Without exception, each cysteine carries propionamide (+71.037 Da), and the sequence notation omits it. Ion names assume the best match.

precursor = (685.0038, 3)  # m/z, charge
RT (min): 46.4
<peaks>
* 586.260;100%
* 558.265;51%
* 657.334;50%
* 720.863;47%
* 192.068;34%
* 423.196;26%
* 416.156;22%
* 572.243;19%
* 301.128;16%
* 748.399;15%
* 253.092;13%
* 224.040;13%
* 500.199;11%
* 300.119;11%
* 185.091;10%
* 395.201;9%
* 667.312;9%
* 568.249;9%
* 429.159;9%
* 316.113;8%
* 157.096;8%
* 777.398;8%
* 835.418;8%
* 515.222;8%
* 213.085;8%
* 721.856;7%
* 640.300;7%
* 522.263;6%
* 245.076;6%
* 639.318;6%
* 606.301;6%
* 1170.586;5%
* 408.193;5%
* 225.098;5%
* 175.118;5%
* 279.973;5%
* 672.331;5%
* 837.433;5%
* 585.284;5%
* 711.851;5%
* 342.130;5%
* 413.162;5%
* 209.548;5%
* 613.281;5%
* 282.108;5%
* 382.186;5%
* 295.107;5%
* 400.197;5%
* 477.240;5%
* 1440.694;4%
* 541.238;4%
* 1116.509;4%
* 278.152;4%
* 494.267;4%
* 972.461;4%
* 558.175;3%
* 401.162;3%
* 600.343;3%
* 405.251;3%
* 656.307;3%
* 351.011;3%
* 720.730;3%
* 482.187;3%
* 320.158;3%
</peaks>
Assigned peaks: 175.118 (y1 +R), 748.399 (y6), 835.418 (y7 +S), 672.331 (y13^2), 720.863 (y14^2 +P), 777.398 (y15^2 +L), 185.091 (b2 +SP), 300.119 (b3 +D), 429.159 (b4 +E), 500.199 (b5 +A), 613.281 (b6 +L), 606.301 (y11-18^2), 711.851 (y14-18^2), 282.108 (b3-18), 482.187 (b5-18), 157.096 (a2), 401.162 (a4), 585.284 (a6), 316.113 (int DEA), 342.130 (int PDE), 395.201 (int LGSH)
Best candidate: SPDEALPGGLGSHSPYALER [very likely, 90%]
Formula: C89H137N25O31; Calculated mass: 2051.9912 Da; Share of listed intensity explained: 27%; From protein: Protein PRRC2B (Prrc2b, Q7TPM1); Location: 793-812; Neutral mass: 2051.990 Da; Residues the ladder does not order: S1-P2, G8-H13, P15-E19

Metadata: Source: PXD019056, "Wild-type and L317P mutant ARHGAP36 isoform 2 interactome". The sample derives from Mus musculus. Experimental condition: strain: NIH-3T3; material: fibroblast cells; treatment: retroviral transduction of ARHGAP36-LAP; time: 24 hours after transduction; medium: DMEM with 10% calf serum; extract: LAP tandem affinity purification (anti-GFP and S-protein beads), on-bead digest. Proteolytic enzyme: trypsin.